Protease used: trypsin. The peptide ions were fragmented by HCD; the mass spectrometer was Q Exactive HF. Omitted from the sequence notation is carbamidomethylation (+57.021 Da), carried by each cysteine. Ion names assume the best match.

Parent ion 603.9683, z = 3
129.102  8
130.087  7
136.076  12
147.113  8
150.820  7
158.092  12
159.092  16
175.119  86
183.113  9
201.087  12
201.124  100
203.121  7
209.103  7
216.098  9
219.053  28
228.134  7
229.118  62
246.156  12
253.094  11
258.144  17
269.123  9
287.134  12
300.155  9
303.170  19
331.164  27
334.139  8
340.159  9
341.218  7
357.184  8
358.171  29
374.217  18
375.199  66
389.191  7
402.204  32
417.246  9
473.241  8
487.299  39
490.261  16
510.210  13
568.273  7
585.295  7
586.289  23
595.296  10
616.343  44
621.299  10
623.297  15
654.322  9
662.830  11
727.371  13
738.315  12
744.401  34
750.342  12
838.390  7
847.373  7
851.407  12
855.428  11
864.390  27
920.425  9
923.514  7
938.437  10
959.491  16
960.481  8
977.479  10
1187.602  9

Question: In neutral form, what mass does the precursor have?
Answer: 1808.883 Da, found by subtracting 1.00728 from the m/z and multiplying the difference by 3.

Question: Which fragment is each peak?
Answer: 175.119 [y(1) +R]; 246.156 [y(2) +A]; 374.217 [y(3) +Q]; 487.299 [y(4) +L]; 616.343 [y(5) +E]; 744.401 [y(6) +Q]; 959.491 [y(8) +SQ]; 1187.602 [y(10) +DL]; 662.830 [y(11)++ +H]; 229.118 [b(2) +VE]; 623.297 [b(5) +WAH]; 738.315 [b(6) +D]; 851.407 [b(7) +L]; 938.437 [b(8) +S]; 158.092 [y(1)-NH3]; 357.184 [y(3)-NH3]; 727.371 [y(6)-NH3]; 855.428 [y(7)-NH3]; 585.295 [y(10)-H2O++]; 654.322 [y(11)-NH3++]; 920.425 [b(8)-H2O]; 201.124 [a(2)]; 595.296 [a(5)]; 209.103 [internal-AH]; 216.098 [internal-SQ]; 253.094 [internal-HD]; 510.210 [internal-WAHD]; 159.092 [immonium W]

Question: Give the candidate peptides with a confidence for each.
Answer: {"VEWAHDLSQQELQAR": "very high"}
Probably mixed in: DLLNEMSQQK [z=2] - 147.113 [y(1)]; 490.261 [y(4)]; 621.299 [y(5)]; 750.342 [y(6)]; 864.390 [y(7)]; 977.479 [y(8)]